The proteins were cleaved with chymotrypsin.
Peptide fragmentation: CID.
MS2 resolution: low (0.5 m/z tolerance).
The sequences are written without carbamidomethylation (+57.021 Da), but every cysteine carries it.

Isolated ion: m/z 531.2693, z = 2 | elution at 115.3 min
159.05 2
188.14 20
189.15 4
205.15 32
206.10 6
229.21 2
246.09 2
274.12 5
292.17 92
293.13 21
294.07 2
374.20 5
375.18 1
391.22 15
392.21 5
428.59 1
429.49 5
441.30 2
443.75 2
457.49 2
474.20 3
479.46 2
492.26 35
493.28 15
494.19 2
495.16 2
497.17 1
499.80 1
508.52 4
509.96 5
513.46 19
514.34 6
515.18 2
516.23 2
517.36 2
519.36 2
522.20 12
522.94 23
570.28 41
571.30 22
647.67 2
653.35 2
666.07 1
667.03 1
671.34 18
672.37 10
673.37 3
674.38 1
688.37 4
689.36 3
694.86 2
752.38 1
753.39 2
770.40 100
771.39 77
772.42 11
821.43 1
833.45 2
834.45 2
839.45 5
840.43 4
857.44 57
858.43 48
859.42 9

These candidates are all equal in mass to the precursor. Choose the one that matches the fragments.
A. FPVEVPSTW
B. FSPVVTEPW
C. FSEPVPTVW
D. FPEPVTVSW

D fits best.

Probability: 0.99
Peak identities:
y1 +W: 205.15
y2 +S: 292.17
y3 +V: 391.22
y4 +T: 492.26
y6 +PV: 688.37
b3 +FPE: 374.20
b5 +PV: 570.28
b6 +T: 671.34
b7 +V: 770.40
b8 +S: 857.44
y2-H2O: 274.12
y4-H2O: 474.20
b8-H2O: 839.45
precursor-H2O^2: 522.20
b3 13C: 375.18
y3 13C: 392.21
y4 13C: 493.28
b6 13C: 672.37